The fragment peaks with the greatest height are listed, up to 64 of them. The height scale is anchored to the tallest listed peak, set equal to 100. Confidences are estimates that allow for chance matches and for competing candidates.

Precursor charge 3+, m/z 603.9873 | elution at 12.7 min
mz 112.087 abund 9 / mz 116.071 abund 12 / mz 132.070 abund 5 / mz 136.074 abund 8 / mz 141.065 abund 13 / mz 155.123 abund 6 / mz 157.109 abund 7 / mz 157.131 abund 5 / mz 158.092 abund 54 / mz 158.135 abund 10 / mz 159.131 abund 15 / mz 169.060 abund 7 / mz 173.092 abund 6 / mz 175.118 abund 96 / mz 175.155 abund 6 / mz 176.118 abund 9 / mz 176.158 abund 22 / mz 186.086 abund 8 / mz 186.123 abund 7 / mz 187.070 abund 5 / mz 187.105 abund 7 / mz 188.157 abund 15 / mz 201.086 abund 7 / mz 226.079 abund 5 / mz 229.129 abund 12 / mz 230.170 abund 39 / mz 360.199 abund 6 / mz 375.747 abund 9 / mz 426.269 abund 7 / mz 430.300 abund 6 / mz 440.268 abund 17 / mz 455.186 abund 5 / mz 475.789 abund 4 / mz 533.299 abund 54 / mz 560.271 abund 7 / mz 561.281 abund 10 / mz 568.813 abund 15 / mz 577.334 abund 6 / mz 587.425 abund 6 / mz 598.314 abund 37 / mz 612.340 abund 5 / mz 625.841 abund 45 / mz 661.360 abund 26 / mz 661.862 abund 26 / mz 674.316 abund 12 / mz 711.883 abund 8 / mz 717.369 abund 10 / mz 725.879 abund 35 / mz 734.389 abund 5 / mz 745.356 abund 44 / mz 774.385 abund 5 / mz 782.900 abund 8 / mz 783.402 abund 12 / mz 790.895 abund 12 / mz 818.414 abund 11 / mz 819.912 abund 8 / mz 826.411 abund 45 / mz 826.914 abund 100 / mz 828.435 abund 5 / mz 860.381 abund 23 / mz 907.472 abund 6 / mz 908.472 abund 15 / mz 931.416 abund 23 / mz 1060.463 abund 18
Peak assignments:
m/z 175.118: y1+
m/z 158.092: y1-NH3+
m/z 533.299: b5++
m/z 625.841: b7++
m/z 745.356: y7+
m/z 230.170: tag ion
m/z 598.314: parent-NH3+++
m/z 725.879: b9++
m/z 661.862: b8++ iso1
m/z 661.360: b8++
m/z 931.416: y9+
m/z 860.381: y8+
m/z 1060.463: y10+
m/z 440.268: b3++
m/z 568.813: b6++
m/z 229.129: y2-NH3+
m/z 783.402: b10++ iso1
m/z 674.316: y6+
m/z 818.414: b11++
m/z 717.369: b9-NH3++
m/z 112.087: R-NH3 immonium
m/z 375.747: b2++
m/z 782.900: b10++
m/z 186.086: internal AN
m/z 136.074: Y immonium
m/z 560.271: y5+
m/z 157.109: y1-H2O+
m/z 201.086: internal EA
m/z 587.425: b1+
m/z 360.199: y3+
m/z 173.092: internal EA-CO
m/z 187.070: internal AD
m/z 774.385: b10-NH3++
m/z 475.789: b4++
Proposed peptides:
1) (+229.16)-K(+229.16)YEADANAENAR [very strong]
Mods: a TMT 6/10/11-plex tag on the N-terminus and a TMT 6/10/11-plex tag on K1
Molecular formula: C71[13C]8H126N20[15N]2O26
Monoisotopic mass: 1808.9423 Da
Precursor error: -1.2 ppm
Observed mass: 1808.940 Da

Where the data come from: The study profiles the proteins of extracellular vesicles isolated from the culture medium of the microalga Haematococcus pluvialis at three growth stages (green vegetative motile, green nonmotile, red nonmotile cyst), grown under high light and sodium acetate stress. Two biological replicates per stage were TMT-labelled, pooled, and fractionated by HPLC before LC-MS/MS. Sample conditions: organism: Haematococcus pluvialis; material: extracellular vesicles from culture medium; treatment: high light (350 µmol/m2/s) and sodium acetate (45 mM) stress; extract: exosome protein extraction kit, tryptic peptides; method: TMT labelling, HPLC fractionation, LC-MS/MS. The digest was prepared with trypsin.